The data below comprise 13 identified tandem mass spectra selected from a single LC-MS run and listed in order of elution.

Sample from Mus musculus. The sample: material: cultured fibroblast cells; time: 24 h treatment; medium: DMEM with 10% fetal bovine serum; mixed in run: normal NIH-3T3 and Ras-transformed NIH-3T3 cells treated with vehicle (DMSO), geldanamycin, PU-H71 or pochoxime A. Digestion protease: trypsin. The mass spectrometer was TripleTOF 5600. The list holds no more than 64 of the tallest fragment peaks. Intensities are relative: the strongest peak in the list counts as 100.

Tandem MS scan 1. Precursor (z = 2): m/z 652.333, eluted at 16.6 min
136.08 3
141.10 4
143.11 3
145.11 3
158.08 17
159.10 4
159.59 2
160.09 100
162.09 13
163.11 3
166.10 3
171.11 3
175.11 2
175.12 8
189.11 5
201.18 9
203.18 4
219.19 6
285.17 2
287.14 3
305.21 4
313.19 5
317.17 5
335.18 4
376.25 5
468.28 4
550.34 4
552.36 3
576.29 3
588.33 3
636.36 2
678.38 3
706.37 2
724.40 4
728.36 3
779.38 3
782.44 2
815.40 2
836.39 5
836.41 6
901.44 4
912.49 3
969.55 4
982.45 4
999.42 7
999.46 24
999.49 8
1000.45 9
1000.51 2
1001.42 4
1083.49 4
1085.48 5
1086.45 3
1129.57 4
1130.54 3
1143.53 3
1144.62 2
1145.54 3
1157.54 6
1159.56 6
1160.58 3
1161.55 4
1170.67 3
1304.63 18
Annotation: 175.12 is y1 +R, 779.38 is y7, 836.39 is y8 +G, 468.28 is b1 +[iTRAQ8plex]-Y, 901.44 is b6, 1000.51 is b7 +V, 1129.57 is b8 +E, 287.14 is y2-NH3, 136.08 is immonium Y
Call: [iTRAQ8plex]-YGMGTSVER 90%
Monoisotopic mass: 1302.6545 Da; Bonds covered: 5 of 8; Stretches of unproven order: M3-S6

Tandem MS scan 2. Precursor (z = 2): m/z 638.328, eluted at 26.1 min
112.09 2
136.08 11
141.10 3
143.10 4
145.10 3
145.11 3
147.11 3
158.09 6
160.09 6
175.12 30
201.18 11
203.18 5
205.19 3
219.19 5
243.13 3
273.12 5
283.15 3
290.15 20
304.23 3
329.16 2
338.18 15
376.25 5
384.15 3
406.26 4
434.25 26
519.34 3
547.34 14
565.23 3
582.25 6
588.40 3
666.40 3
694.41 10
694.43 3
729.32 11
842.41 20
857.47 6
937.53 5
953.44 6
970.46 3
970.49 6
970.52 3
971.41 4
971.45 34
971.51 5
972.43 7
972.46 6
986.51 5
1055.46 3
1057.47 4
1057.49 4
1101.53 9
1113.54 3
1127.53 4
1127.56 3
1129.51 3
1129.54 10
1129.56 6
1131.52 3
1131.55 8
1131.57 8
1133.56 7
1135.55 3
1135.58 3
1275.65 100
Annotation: 175.12 is y1 +R, 290.15 is y2 +D, 582.25 is y4 +YE, 729.32 is y5 +F, 842.41 is y6 +L, 434.25 is b1 +[iTRAQ8plex]-E, 547.34 is b2 +L, 694.41 is b3 +F, 857.47 is b4 +Y, 986.51 is b5 +E, 1101.53 is b6 +D, 158.09 is y1-NH3, 273.12 is y2-NH3, 565.23 is y4-NH3, 406.26 is a1, 519.34 is a2, 666.40 is a3, 1275.65 is p, 112.09 is immonium R-NH3, 136.08 is immonium Y
Call: [iTRAQ8plex]-ELFYEDR 99%
Monoisotopic mass: 1274.6450 Da; Bonds covered: 6 of 6; Stretches of unproven order: none

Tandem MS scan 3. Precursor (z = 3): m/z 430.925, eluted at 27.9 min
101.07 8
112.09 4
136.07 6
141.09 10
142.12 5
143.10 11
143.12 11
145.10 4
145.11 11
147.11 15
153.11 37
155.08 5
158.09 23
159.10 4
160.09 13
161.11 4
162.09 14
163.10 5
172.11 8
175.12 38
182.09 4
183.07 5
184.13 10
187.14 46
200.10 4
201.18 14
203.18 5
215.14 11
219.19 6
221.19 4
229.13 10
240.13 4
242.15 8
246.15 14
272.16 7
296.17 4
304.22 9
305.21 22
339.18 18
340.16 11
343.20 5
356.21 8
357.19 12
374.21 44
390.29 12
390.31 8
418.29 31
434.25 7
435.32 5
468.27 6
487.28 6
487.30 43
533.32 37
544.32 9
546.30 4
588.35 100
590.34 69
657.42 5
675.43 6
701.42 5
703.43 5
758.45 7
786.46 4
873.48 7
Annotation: 175.12 is y1 +R, 246.15 is y2 +A, 374.21 is y3 +Q, 487.30 is y4 +I, 588.35 is y5 +T, 701.42 is y6 +I, 758.45 is y7 +G, 873.48 is y8 +D, 418.29 is b1 +[iTRAQ8plex]-I, 533.32 is b2 +D, 590.34 is b3 +G, 703.43 is b4 +I, 158.09 is y1-NH3, 229.13 is y2-NH3, 357.19 is y3-NH3, 786.46 is b5-H2O, 390.29 is a1, 675.43 is a4, 187.14 is int IT-CO, 200.10 is int QA, 215.14 is int IT, 242.15 is int IQ, 101.07 is immonium Q, 112.09 is immonium R-NH3, 305.21 is cleaved tag
Call: [iTRAQ8plex]-IDGITIQAR 99%
Monoisotopic mass: 1289.7610 Da; Bonds covered: 8 of 8; Stretches of unproven order: none

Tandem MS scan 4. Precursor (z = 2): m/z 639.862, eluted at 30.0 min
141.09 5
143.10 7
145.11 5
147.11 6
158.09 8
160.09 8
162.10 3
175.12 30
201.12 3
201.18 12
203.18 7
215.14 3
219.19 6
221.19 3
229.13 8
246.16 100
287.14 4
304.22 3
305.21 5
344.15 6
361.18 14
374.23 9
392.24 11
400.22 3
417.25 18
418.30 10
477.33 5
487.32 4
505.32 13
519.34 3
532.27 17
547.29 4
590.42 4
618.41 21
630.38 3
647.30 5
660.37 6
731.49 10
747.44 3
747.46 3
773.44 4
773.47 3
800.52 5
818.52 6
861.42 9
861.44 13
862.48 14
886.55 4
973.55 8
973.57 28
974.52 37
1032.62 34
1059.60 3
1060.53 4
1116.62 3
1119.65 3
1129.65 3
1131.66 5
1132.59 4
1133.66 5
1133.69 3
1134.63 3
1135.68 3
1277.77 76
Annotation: 175.12 is y1 +R, 417.25 is y3 +IE, 532.27 is y4 +D, 647.30 is y5 +D, 861.44 is y7 +TL, 418.30 is b1 +[iTRAQ8plex]-L, 519.34 is b2 +T, 747.46 is b4 +LD, 862.48 is b5 +D, 158.09 is y1-NH3, 287.14 is y2-NH3, 400.22 is y3-NH3, 305.21 is cleaved tag
Call: [iTRAQ8plex]-LTLDDIER 95%
Monoisotopic mass: 1277.7134 Da; Bonds covered: 6 of 7; Stretches of unproven order: I6-E7

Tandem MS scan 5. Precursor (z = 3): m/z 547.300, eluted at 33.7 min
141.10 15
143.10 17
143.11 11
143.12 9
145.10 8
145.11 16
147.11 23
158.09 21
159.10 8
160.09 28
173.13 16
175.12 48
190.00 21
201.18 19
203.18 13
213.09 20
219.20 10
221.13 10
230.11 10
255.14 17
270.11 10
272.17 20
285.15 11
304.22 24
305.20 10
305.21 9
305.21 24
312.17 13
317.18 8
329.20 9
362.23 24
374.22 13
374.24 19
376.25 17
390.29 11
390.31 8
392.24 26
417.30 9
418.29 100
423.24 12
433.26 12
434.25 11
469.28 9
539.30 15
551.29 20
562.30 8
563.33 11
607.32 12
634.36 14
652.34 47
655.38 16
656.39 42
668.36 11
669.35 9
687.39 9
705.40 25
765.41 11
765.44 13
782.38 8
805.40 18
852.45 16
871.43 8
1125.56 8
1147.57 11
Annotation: 175.12 is y1 +R, 423.24 is y3 +TF, 551.29 is y4 +Q, 652.34 is y5 +T, 765.44 is y6 +L, 852.45 is y7 +S, 1125.56 is y10 +DGT, 418.29 is b1 +[iTRAQ8plex]-L, 687.39 is b4 +PDG, 158.09 is y1-NH3, 390.31 is a1, 270.11 is int PDG, 305.21 is cleaved tag
Call: [iTRAQ8plex]-LPDGTSLTQTFR 99%
Monoisotopic mass: 1638.8884 Da; Bonds covered: 9 of 11; Stretches of unproven order: D3-G4, T10-F11

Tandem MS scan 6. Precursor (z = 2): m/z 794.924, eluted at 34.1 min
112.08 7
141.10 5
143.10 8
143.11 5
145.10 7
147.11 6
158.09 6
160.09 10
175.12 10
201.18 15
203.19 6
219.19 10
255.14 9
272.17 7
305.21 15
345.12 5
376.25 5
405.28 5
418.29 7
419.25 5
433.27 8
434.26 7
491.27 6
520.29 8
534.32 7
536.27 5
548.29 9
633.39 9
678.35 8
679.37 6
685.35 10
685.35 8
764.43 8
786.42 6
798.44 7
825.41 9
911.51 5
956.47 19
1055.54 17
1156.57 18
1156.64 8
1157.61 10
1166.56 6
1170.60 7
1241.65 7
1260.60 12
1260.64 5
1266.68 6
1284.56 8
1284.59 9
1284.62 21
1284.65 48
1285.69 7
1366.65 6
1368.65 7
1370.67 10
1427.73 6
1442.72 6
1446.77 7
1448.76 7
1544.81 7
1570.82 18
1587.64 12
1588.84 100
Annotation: 175.12 is y1 +R, 272.17 is y2 +P, 520.29 is y4 +TF, 678.35 is y6 +SA, 956.47 is y8 +MF, 1055.54 is y9 +V, 1156.57 is y10 +T, 433.27 is b1 +[iTRAQ8plex]-Q, 534.32 is b2 +T, 633.39 is b3 +V, 764.43 is b4 +M, 911.51 is b5 +F, 1170.60 is b8 +SAT, 158.09 is y1-NH3, 255.14 is y2-NH3, 405.28 is a1, 786.42 is p-NH3²⁺, 1588.84 is p, 305.21 is cleaved tag
Call: [iTRAQ8plex]-QTVMFSATFPR 99%
Monoisotopic mass: 1587.8386 Da; Bonds covered: 9 of 10; Stretches of unproven order: S6-A7

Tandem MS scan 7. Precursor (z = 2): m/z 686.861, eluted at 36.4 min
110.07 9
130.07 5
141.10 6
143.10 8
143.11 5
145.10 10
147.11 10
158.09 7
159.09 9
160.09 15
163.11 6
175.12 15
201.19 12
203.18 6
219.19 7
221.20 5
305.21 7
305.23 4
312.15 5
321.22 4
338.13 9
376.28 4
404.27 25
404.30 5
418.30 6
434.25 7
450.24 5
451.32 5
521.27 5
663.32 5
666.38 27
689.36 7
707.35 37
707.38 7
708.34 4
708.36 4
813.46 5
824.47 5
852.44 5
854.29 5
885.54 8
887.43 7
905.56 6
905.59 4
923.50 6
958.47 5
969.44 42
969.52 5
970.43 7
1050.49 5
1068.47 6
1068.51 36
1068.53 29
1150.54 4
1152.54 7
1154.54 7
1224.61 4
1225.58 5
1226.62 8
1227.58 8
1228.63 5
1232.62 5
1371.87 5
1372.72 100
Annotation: 175.12 is y1 +R, 450.24 is y4 +STS, 521.27 is y5 +A, 707.35 is y6 +W, 969.44 is y8 +FD, 404.27 is b1 +[iTRAQ8plex]-V, 666.38 is b3 +FD, 923.50 is b5 +WA, 158.09 is y1-NH3, 376.28 is a1, 1372.72 is p, 159.09 is immonium W
Call: [iTRAQ8plex]-VFDWASTSR 99%
Monoisotopic mass: 1371.7090 Da; Bonds covered: 5 of 8; Stretches of unproven order: F2-D3, S6-S8

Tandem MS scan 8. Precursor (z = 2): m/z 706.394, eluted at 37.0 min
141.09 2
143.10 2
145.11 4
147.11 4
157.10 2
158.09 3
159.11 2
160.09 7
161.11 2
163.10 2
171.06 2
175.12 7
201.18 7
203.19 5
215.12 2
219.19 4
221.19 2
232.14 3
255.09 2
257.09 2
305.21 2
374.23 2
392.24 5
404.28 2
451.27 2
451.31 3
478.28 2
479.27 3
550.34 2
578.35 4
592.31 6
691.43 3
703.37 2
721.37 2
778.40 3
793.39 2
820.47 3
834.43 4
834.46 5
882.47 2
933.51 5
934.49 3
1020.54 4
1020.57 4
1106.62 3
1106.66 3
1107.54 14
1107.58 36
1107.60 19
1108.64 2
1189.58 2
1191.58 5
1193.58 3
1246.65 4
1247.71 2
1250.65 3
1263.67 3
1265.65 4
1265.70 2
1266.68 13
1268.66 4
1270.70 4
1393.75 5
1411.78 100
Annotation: 175.12 is y1 +R, 232.14 is y2 +G, 478.28 is y4 +FV, 592.31 is y5 +N, 721.37 is y6 +E, 834.46 is y7 +L, 933.51 is y8 +V, 1020.54 is y9 +S, 392.24 is b1 +[iTRAQ8plex]-S, 479.27 is b2 +S, 578.35 is b3 +V, 691.43 is b4 +L, 820.47 is b5 +E, 158.09 is y1-NH3, 215.12 is y2-NH3, 550.34 is a3, 1411.78 is p
Call: [iTRAQ8plex]-SSVLENFVGR 99%
Monoisotopic mass: 1410.7774 Da; Bonds covered: 8 of 9; Stretches of unproven order: F7-V8

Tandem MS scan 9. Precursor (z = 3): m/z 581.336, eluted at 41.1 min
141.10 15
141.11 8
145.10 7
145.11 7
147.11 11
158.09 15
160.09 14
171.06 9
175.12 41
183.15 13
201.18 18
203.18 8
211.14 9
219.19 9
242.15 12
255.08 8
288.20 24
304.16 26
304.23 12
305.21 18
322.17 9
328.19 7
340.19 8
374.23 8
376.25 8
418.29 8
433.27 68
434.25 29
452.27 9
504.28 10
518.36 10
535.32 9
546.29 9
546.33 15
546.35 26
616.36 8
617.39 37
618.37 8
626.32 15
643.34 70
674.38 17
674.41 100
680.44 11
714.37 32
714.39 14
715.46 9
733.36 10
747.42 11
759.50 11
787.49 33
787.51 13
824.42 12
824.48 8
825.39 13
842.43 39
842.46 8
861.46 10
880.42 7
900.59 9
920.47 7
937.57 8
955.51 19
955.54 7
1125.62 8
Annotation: 175.12 is y1 +R, 304.16 is y2 +E, 546.29 is y4 +LE, 643.34 is y5 +P, 322.17 is y5²⁺, 714.37 is y6 +A, 842.43 is y7 +Q, 955.51 is y8 +L, 1125.62 is y10 +GI, 433.27 is b1 +[iTRAQ8plex]-Q, 546.35 is b2 +L, 617.39 is b3 +A, 674.41 is b4 +G, 787.49 is b5 +I, 900.59 is b6 +L, 158.09 is y1-NH3, 626.32 is y5-NH3, 824.42 is y7-H2O, 518.36 is a2, 759.50 is a5, 211.14 is int PL, 242.15 is int LQ
Call: [iTRAQ8plex]-QLAGILQAPLEER 99%
Monoisotopic mass: 1741.0041 Da; Bonds covered: 11 of 12; Stretches of unproven order: L10-E11

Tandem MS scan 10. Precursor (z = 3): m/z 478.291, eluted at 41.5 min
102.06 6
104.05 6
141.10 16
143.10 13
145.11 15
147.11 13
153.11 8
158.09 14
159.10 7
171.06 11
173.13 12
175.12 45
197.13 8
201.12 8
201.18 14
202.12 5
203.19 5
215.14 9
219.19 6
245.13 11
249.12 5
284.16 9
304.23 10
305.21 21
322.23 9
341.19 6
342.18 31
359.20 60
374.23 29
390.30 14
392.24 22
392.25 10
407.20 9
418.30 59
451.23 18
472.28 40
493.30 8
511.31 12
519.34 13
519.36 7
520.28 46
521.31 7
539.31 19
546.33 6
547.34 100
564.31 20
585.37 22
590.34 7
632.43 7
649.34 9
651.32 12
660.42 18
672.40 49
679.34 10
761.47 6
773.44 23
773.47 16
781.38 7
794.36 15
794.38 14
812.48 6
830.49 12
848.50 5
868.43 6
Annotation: 175.12 is y1 +R, 359.20 is y3 +PS, 472.28 is y4 +L, 585.37 is y5 +L, 672.40 is y6 +S, 773.44 is y7 +T, 418.30 is b1 +[iTRAQ8plex]-I, 547.34 is b2 +E, 660.42 is b3 +I, 761.47 is b4 +T, 848.50 is b5 +S, 158.09 is y1-NH3, 245.13 is y2-NH3, 341.19 is y3-H2O, 342.18 is y3-NH3, 830.49 is b5-H2O, 390.30 is a1, 519.34 is a2, 632.43 is a3, 173.13 is int SL-CO, 197.13 is int IT-H2O, 201.12 is int SL, 215.14 is int IT, 102.06 is immonium E, 305.21 is cleaved tag
Call: [iTRAQ8plex]-IEITSLLPSR 99%
Monoisotopic mass: 1431.8604 Da; Bonds covered: 8 of 9; Stretches of unproven order: P8-S9

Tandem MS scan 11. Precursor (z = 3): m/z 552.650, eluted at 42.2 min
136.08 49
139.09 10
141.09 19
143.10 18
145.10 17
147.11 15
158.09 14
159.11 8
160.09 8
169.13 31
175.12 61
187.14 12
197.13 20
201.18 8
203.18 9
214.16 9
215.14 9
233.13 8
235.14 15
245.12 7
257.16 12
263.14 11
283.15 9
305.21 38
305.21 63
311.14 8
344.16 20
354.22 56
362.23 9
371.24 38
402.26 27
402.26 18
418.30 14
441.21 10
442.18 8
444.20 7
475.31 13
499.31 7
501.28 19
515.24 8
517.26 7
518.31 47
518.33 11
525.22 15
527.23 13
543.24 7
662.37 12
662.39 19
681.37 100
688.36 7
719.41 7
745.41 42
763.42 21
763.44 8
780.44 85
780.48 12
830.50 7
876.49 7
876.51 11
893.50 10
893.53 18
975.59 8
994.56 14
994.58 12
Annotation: 175.12 is y1 +R, 371.24 is y3 +PV, 518.31 is y4 +F, 681.37 is y5 +Y, 780.44 is y6 +V, 893.53 is y7 +I, 994.58 is y8 +T, 402.26 is b1 +[iTRAQ8plex]-P, 499.31 is b2 +P, 662.39 is b3 +Y, 763.42 is b4 +T, 876.51 is b5 +I, 975.59 is b6 +V, 158.09 is y1-NH3, 257.16 is y2-NH3, 354.22 is y3-NH3, 501.28 is y4-NH3, 876.49 is y7-NH3, 745.41 is b4-H2O, 169.13 is int PV-CO, 187.14 is int TI-CO, 197.13 is int PV, 215.14 is int TI, 235.14 is int VY-CO, 263.14 is int VY, 283.15 is int YF-CO, 311.14 is int YF, 136.08 is immonium Y
Call: [iTRAQ8plex]-PPYTIVYFPVR 99%
Monoisotopic mass: 1654.9390 Da; Bonds covered: 9 of 10; Stretches of unproven order: P9-V10

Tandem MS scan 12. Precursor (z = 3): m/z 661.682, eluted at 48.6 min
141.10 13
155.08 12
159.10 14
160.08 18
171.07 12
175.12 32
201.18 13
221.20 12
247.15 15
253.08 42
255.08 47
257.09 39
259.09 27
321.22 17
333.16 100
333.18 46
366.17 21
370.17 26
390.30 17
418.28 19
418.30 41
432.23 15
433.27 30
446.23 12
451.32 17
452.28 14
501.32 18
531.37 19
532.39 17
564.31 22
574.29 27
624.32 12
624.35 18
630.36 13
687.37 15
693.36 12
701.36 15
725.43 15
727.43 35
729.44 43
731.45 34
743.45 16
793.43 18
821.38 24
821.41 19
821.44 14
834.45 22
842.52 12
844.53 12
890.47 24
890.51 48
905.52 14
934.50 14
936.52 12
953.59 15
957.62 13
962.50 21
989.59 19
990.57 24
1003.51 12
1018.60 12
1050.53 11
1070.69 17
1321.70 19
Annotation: 175.12 is y1 +R, 446.23 is y4 +AAE, 574.29 is y5 +Q, 687.37 is y6 +L, 834.45 is y7 +F, 962.50 is y8 +Q, 433.27 is b1 +[iTRAQ8plex]-Q, 564.31 is b2 +M, 693.36 is b3 +E, 821.41 is b4 +Q, 934.50 is b5 +I, 701.36 is y12-H2O²⁺, 1003.51 is b6-H2O
Call: [iTRAQ8plex]-QMEQISQFLQAAER 99%
Monoisotopic mass: 1982.0198 Da; Bonds covered: 11 of 13; Stretches of unproven order: A11-E13

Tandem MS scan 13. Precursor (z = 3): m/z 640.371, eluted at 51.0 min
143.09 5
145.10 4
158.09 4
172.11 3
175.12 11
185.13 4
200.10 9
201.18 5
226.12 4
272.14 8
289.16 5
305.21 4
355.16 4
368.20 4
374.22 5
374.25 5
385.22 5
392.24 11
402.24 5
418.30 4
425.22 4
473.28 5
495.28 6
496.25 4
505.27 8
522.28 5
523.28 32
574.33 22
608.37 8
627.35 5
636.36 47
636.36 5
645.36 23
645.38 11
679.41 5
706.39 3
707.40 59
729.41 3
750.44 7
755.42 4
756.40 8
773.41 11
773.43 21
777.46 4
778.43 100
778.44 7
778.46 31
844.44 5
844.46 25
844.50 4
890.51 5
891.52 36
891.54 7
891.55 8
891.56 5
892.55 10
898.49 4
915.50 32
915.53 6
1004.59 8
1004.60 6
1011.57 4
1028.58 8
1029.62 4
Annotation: 175.12 is y1 +R, 289.16 is y2 +N, 402.24 is y3 +L, 473.28 is y4 +A, 574.33 is y5 +T, 645.36 is y6 +A, 773.43 is y7 +Q, 844.46 is y8 +A, 915.50 is y9 +A, 1028.58 is y10 +I, 392.24 is b1 +[iTRAQ8plex]-S, 523.28 is b2 +M, 636.36 is b3 +L, 707.40 is b4 +A, 778.44 is b5 +A, 891.52 is b6 +L, 1004.60 is b7 +I, 158.09 is y1-NH3, 272.14 is y2-NH3, 385.22 is y3-NH3, 627.35 is y6-H2O, 755.42 is y7-H2O, 756.40 is y7-NH3, 505.27 is b2-H2O, 495.28 is a2, 608.37 is a3, 679.41 is a4, 750.44 is a5, 185.13 is int LA, 200.10 is int AQ, 305.21 is cleaved tag
Call: [iTRAQ8plex]-SMLAALIAAQATALNR 99%
Monoisotopic mass: 1918.0977 Da; Bonds covered: 15 of 15; Stretches of unproven order: none